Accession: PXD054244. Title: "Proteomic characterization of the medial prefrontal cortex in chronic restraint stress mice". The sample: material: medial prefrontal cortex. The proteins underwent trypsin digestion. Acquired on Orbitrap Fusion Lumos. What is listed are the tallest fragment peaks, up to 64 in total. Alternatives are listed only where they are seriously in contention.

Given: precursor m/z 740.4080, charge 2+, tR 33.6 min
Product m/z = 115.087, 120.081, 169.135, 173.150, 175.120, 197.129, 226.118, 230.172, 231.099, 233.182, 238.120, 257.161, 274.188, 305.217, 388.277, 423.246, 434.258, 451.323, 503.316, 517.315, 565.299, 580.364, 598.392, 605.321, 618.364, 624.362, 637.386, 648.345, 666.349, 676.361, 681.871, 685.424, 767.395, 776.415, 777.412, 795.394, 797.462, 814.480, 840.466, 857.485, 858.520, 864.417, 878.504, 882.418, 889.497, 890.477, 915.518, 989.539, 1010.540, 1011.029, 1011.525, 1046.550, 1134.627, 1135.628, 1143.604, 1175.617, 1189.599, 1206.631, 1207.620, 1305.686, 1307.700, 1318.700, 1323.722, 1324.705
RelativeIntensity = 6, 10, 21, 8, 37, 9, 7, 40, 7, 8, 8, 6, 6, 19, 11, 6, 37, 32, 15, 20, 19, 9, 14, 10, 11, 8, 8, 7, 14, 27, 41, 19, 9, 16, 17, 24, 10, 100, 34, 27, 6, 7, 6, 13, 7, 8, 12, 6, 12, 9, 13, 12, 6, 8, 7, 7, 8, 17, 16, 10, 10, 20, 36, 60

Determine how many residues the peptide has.
7 residues in total.

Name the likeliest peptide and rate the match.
{"[TMTpro]-EMTESFK[TMTpro]": "confident"}

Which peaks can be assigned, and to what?
b1 = 434.258, y1 = 451.323, b4 = 795.394, b2 = 565.299, y3 = 685.424, whole tag = 305.217, y2 = 598.392, b3 = 666.349, b5 = 882.418, y6 = 1046.550, y5 = 915.518, imm F = 120.081, a4 = 767.395, b5-H2O = 864.417, b3-H2O = 648.345

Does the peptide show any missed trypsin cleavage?
Missed sites: 0.

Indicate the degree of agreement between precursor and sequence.
Since the calculated m/z is 740.4041, the error works out to +5.3 ppm.